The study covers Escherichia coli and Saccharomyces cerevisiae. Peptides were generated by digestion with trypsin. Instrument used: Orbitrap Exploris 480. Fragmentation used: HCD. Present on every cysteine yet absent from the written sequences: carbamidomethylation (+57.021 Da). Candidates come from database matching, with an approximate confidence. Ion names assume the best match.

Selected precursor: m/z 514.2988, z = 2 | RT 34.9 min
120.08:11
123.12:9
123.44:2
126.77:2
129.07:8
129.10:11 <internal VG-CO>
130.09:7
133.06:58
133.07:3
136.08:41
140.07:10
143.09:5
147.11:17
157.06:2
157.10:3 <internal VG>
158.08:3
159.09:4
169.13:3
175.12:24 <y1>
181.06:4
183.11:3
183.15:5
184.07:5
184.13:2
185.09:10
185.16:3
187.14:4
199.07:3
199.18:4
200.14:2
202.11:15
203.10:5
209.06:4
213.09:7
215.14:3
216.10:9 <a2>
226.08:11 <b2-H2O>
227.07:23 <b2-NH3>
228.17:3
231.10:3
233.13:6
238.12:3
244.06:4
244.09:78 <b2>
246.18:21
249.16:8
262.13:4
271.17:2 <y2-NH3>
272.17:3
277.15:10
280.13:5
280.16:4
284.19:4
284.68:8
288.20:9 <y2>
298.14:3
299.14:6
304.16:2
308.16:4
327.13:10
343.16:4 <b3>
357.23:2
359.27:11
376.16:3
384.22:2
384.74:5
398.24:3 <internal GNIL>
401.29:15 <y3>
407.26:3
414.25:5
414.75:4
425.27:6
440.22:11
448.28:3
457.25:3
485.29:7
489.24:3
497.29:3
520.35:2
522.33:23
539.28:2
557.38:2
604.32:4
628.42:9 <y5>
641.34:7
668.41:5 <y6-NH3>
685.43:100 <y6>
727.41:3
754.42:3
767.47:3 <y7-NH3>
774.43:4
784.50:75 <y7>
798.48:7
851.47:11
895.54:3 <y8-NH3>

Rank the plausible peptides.
1) DQVGNILIR (very high)

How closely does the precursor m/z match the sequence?
Compared with the calculated m/z (514.2984), the error amounts to +0.8 ppm.

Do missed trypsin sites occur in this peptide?
It has none.